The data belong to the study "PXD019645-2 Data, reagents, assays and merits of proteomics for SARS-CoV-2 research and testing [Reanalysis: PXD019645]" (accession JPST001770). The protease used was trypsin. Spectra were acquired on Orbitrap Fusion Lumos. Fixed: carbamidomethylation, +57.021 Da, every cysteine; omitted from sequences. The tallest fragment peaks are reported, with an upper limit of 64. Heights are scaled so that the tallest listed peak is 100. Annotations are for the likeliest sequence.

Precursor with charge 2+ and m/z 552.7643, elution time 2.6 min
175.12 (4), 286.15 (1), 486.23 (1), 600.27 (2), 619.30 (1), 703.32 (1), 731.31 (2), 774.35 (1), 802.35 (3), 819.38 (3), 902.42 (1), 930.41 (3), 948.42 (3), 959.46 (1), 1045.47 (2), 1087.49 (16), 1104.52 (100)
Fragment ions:
| m/z | ion |
|---|---|
| 175.12 | y1+ +R |
| 619.30 | y5+ |
| 819.38 | y7+ +AE |
| 948.42 | y8+ +E |
| 286.15 | b2+ +RE |
| 486.23 | b4+ +AE |
| 600.27 | b5+ +N |
| 731.31 | b6+ +M |
| 802.35 | b7+ +A |
| 930.41 | b8+ +Q |
| 703.32 | a6+ |
| 774.35 | a7+ |
| 1104.52 | parent+ |
Best hit: REAENMAQR
Chance of being right: 99%
Runners-up: none in contention
Formula: C42H73N17O16S
Mass error: -0.1 ppm
Matched intensity: 86%
Cleavages seen: 7 of 8
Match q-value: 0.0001
Precursor neutral mass: 1103.514 Da
Order taken from the database: A3-E4